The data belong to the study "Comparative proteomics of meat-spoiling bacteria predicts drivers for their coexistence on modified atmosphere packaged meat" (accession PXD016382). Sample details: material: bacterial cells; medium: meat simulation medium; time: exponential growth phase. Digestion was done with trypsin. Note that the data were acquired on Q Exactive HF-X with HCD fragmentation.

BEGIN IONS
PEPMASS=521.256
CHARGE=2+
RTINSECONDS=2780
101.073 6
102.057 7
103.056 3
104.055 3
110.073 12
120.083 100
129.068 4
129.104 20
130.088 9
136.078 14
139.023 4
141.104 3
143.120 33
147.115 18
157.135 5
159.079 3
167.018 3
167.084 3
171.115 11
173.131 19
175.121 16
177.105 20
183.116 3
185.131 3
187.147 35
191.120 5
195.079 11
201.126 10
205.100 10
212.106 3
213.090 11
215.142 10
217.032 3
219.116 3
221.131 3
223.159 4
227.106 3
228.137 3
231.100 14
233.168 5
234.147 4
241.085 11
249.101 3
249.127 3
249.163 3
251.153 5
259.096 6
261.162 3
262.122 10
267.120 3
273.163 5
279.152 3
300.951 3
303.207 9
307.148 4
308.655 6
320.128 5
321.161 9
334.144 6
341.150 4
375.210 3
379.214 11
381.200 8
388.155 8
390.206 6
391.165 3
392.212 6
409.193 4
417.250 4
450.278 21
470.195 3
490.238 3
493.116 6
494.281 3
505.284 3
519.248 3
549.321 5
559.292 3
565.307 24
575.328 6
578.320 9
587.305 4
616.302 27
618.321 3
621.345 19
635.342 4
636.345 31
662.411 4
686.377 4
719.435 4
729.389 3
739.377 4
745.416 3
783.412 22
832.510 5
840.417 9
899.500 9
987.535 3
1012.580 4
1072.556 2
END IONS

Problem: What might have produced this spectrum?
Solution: EEFADFGVK (99%)

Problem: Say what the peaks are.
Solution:
  102.057 a1
  120.083 Imm-F
  129.104 y1-H2O
  130.088 y1-NH3
  147.115 y1
  231.100 a2
  241.085 b2-H2O
  259.096 b2
  303.207 y3
  320.128 int DFG
  334.144 int FAD
  388.155 b3-H2O
  391.165 int ADFG
  392.212 y7^2+
  450.278 y4
  565.307 y5
  636.345 y6
  783.412 y7

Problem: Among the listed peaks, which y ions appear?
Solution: y1, y3, y4, y5, y6 and y7.

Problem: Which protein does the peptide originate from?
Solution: Deoxyribodipyrimidine photo-lyase (CKN69_08580, A0A7Z8CZ13, Carnobacterium divergens), residues 169 to 177 (other genes whose proteins hold it: 1).